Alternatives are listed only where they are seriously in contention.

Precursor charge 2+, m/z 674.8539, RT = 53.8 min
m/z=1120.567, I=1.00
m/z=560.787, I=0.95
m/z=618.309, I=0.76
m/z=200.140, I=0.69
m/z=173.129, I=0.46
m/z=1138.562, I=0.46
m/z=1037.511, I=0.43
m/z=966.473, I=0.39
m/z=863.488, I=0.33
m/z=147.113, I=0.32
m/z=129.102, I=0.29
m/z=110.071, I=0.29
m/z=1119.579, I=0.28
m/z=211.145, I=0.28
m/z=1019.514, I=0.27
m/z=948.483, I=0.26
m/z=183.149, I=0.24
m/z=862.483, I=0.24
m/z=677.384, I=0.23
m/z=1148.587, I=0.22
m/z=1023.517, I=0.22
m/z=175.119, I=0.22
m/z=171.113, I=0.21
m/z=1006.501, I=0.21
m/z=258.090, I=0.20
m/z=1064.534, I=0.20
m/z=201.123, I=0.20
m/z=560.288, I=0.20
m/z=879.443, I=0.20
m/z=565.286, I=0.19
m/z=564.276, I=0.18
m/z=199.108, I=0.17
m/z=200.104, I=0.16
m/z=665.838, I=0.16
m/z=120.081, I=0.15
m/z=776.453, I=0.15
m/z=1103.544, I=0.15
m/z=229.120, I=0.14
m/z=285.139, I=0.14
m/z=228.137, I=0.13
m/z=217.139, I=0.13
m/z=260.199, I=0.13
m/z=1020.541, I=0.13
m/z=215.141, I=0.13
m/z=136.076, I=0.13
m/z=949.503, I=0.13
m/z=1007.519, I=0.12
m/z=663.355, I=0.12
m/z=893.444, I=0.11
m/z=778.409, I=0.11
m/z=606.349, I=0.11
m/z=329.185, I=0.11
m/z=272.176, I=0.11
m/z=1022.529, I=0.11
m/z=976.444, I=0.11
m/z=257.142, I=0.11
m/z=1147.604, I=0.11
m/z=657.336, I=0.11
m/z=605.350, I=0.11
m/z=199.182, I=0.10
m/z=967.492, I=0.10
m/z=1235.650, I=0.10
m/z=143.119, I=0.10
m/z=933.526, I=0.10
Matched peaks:
147.113	y1 +K
260.199	y2 +L
879.443	y7
966.473	y8 +S
1037.511	y9 +A
1138.562	y10 +T
618.309	y11²⁺ +P
211.145	b2 +LP
129.102	y1-H2O
183.149	a2
665.838	parent-H2O²⁺
Ranked matches:
  LPTASTC[Carbamidomethyl]MNLLK | 0.99
Modifications: carbamidomethylation on C7 | Monoisotopic mass: 1347.6890 Da | Mass error: +3.1 ppm | Share of listed intensity explained: 25% | Backbone bonds with an ion: 7 of 11 | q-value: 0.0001 | Source protein: Ubiquitin-protein ligase E3C (Ube3c, Q80U95)

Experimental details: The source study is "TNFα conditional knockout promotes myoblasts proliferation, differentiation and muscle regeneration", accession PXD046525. The sample derives from Mus musculus. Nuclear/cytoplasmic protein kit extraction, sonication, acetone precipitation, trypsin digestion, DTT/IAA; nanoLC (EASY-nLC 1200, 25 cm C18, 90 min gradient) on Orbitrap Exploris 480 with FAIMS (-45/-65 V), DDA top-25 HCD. Conditions of this sample: material: primary myoblasts; genotype: floxed control (Tnf flox); time: 2 days differentiation; extract: nuclear protein fraction. Cleaved with trypsin. MS/MS on Orbitrap Exploris 480, fragmentation by HCD.